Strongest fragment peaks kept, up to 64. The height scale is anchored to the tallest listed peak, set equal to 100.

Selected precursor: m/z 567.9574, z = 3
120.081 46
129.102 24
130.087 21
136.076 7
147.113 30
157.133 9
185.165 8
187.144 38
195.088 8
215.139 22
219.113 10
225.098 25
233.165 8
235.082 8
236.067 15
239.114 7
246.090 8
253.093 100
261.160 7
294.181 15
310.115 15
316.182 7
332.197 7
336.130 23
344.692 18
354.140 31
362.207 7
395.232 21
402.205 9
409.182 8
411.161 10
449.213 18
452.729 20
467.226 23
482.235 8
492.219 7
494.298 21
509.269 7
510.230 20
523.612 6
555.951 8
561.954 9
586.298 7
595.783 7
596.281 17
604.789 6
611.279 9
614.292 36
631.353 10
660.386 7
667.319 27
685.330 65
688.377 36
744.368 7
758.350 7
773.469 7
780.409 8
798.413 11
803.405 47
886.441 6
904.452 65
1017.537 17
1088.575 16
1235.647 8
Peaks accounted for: y1 +K (147.113), y2 +F (294.181), y3 +T (395.232), y4 +V (494.298), y5 +H (631.353), y5++ (316.182), y6 +G (688.377), y6++ (344.692), y7 +D (803.405), y7++ (402.205), y8 +T (904.452), y8++ (452.729), y9 +L (1017.537), y9++ (509.269), y10 +A (1088.575), y11 +F (1235.647), b2 +DH (253.093), b3 +T (354.140), b4 +L (467.226), b5 +F (614.292), b6 +A (685.330), b7 +L (798.413), b11++ (604.789), y1-H2O (129.102), y1-NH3 (130.087), y8-H2O (886.441), b2-H2O (235.082), b3-H2O (336.130), b4-H2O (449.213), b5-H2O (596.281), b6-H2O (667.319), b7-H2O (780.409), b11-H2O++ (595.783), a2 (225.098), a5 (586.298), precursor-H2O+++ (561.954), internal-TL-CO (187.144), internal-GH (195.088), internal-TL (215.139), internal-FA (219.113), internal-LF-CO (233.165), internal-HT (239.114), internal-LF (261.160), internal-DGH (310.115), internal-LFA (332.197), internal-TLF (362.207), internal-DGHV (409.182), internal-TDGH (411.161), imm. F (120.081)
Rank 1: DHTLFALTDGHVTFK (prob. 99%)
Modified residues: none
Formula: C78H116N20O23
Calculated mass: 1700.8522 Da
Mass error: -1.1 ppm
Share of listed intensity explained: 88%
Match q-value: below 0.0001
Protein: Large ribosomal subunit protein bL27 (rpmA, A1B9H4)
Species: Paracoccus denitrificans
Order taken from the database: D1-H2

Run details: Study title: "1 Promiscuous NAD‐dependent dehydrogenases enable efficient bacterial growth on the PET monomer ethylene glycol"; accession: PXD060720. The material is from Paracoccus denitrificans SD1. Peptides were generated by digestion with trypsin. Instrument and fragmentation method: Orbitrap Exploris 480, HCD.